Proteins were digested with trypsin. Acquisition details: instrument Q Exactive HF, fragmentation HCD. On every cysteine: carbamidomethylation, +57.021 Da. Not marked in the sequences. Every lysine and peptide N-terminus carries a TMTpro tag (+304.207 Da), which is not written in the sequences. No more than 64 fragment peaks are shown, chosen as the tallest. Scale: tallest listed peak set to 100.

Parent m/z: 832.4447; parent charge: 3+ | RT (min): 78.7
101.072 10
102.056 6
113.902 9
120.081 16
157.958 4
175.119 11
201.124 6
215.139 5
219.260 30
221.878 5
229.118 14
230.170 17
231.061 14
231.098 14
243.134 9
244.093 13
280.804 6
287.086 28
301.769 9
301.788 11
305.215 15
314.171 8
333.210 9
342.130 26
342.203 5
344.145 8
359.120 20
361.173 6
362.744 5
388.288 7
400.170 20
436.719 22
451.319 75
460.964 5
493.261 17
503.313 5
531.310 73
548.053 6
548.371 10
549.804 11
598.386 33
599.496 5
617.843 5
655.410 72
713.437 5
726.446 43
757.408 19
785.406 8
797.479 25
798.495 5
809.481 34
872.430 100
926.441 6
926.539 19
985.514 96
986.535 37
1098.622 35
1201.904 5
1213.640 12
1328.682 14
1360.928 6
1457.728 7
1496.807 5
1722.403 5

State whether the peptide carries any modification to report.
No modifications to list.

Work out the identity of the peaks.
imm Q at 101.072; imm E at 102.056; imm F at 120.081; internal DL-CO at 201.124; internal LE-CO at 215.139; internal DL at 229.118; internal DD at 231.061; internal LE at 243.134; internal DQ at 244.093; tag ion at 305.215; internal LEA at 314.171; internal PED at 342.130; internal DLI at 342.203; internal IDD at 344.145; internal DDQ at 359.120; y(1) at 451.319; a(2) at 503.313; b(2) at 531.310; y(2) at 598.386; y(3) at 655.410; y(4) at 726.446; b(4) at 757.408; y(5) at 797.479; b(5) at 872.430; y(6) at 926.539; b(6) at 985.514; b(8) at 1213.640

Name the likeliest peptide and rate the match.
PEPEDLIDDQLEAAGFK
Est. probability: 99%

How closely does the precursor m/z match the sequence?
The expected m/z is 832.4436, making the error +1.4 ppm.

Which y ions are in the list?
y1, y2, y3, y4, y5 and y6.